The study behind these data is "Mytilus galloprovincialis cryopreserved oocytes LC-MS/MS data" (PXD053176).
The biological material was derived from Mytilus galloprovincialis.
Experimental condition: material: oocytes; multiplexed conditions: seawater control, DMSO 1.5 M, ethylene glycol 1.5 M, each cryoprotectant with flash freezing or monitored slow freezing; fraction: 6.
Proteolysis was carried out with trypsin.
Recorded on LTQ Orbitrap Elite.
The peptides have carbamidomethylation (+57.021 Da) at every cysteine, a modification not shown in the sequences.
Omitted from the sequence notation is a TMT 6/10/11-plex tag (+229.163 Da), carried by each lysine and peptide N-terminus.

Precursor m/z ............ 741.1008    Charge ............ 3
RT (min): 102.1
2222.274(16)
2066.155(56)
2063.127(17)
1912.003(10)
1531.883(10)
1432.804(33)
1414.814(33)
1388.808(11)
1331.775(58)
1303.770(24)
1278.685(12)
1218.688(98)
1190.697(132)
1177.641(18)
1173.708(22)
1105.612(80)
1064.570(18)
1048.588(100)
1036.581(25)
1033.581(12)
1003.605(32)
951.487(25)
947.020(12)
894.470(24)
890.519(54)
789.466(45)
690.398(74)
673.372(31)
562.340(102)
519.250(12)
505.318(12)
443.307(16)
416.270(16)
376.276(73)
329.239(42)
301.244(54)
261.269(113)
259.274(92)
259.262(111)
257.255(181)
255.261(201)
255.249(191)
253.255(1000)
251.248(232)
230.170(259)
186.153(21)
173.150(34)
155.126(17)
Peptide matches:
1. VSCKDGILTVQGEK (prob. 0.99)
Calculated monoisotopic mass: 2220.2756 Da
Share of listed intensity explained: 35%
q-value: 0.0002
Precursor neutral mass: 2220.281 Da
What each peak is: {"230.17": "tag ion", "1190.70": "a7", "562.34": "y3", "1048.59": "b5", "1218.69": "b7", "1105.61": "b6", "690.40": "y4", "376.28": "y1", "1331.78": "b8", "890.52": "y6", "301.24": "a1", "789.47": "y5", "329.24": "b1", "1414.81": "b9-H2O", "1003.61": "y7", "673.37": "y4-NH3", "1173.71": "y9", "416.27": "b2", "505.32": "y2", "947.02": "y13++", "1531.88": "b10"}